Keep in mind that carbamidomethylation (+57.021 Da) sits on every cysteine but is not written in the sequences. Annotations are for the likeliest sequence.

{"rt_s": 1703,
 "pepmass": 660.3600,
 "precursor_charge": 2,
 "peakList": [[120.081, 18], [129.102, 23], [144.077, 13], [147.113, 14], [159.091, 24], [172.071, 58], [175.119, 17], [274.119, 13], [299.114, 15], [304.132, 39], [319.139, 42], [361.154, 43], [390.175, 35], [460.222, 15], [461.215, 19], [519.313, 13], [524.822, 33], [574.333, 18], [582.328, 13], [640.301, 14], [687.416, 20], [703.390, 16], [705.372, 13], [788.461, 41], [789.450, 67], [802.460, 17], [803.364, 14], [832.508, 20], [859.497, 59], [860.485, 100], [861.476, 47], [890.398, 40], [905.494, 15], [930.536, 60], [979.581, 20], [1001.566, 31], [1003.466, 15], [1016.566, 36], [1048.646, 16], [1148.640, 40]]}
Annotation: [(175.12, "y1 +R"), (574.33, "y5"), (687.42, "y6 +I"), (788.46, "y7 +T"), (859.50, "y8 +A"), (930.54, "y9 +A"), (1001.57, "y10 +A"), (1148.64, "y11 +F"), (172.07, "b1 +[Carbamyl]-Q"), (319.14, "b2 +F"), (390.18, "b3 +A"), (461.22, "b4 +A"), (144.08, "a1"), (120.08, "imm. F")]
Best candidate: [Carbamyl]-QFAAATIQTIGR, confident
Formula: C57H94N18O18
Calculated monoisotopic mass: 1318.6993 Da
Bonds covered: 8 of 11
From protein: AP-3 complex subunit beta-1 (AP3B1, O00203)
Taxon: Homo sapiens
Neutral mass: 1318.705 Da

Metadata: The sample was taken from Homo sapiens. Recorded for this sample: run type: fraction series; strain: HEK293; material: cells; fraction: 08. Proteolytic enzyme: trypsin. The peptide ions were fragmented by HCD.